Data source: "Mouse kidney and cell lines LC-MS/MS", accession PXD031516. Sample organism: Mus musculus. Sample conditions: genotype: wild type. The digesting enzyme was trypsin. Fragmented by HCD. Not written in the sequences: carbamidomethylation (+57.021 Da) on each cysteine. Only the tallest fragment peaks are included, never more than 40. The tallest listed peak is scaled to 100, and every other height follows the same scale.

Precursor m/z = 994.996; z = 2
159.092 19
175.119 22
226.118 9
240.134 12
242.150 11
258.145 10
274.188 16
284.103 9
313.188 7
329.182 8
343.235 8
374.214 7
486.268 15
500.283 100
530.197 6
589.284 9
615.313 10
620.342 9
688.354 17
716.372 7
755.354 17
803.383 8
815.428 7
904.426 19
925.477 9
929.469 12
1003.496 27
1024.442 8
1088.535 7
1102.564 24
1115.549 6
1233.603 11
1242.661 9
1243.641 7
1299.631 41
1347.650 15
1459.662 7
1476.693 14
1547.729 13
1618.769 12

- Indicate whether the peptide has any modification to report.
  No reportable modification.

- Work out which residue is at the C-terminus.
  R (arginine).

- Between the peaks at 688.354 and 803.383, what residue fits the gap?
  Gap: 115.029 | Match: aspartate (D) | Residue mass: 115.027

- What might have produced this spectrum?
  1) LSGIAAENMVVTDVYNHR (confidence 0.99)

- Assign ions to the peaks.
  175.119 y1 +R
589.284 y4 +YNH
688.354 y5 +V
803.383 y6 +D
904.426 y7 +T
1003.496 y8 +V
1102.564 y9 +V
1233.603 y10 +M
1347.650 y11 +N
1476.693 y12 +E
1547.729 y13 +A
1618.769 y14 +A
258.145 b3 +LSG
1459.662 y12-NH3
240.134 b3-H2O
242.150 int GIA
313.188 int GIAA
329.182 int SGIA

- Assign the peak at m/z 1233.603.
  m/z 1233.603 = y10; the last 10 residues (MVVTDVYNHR), charge 1+.